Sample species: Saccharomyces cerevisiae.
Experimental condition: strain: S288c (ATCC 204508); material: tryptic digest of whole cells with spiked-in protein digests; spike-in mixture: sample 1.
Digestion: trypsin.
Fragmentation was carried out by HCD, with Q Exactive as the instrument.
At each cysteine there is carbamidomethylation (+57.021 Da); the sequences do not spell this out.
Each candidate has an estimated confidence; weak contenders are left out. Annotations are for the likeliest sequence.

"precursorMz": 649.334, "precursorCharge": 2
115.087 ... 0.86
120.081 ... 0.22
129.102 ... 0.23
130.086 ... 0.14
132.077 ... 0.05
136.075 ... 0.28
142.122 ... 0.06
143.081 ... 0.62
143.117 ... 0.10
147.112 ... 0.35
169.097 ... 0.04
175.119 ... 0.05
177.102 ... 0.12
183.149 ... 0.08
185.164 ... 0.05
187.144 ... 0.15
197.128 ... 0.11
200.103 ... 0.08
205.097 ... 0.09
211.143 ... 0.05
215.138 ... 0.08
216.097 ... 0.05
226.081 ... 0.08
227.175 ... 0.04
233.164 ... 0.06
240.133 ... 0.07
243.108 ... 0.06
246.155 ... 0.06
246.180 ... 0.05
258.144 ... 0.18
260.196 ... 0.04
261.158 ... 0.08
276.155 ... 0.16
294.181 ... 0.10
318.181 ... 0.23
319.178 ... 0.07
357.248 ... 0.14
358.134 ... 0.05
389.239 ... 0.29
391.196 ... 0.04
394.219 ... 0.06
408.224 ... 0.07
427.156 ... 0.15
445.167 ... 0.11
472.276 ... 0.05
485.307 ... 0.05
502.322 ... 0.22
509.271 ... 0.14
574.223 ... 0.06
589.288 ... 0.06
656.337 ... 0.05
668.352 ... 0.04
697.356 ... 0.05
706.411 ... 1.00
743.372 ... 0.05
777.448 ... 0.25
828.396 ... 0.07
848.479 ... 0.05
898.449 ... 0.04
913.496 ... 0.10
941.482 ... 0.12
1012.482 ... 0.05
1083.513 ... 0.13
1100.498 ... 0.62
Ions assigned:
147.112	y1
294.181	y2
668.352	y6
898.449	y8
1012.482	y9
215.138	b2
129.102	y1-H2O
130.086	y1-NH3
197.128	b2-H2O
187.144	a2
120.081	imm(F)
Top candidate: LTANTESLSSFK
ID confidence: very high, 99%
Other candidates: nothing close
PTMs: none | Theoretical neutral mass: 1296.6561 Da | Backbone bonds with an ion: 6 of 11 | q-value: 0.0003 | Species: Saccharomyces cerevisiae | Residues the ladder does not order: L1-T2, T5-E6, S7-S10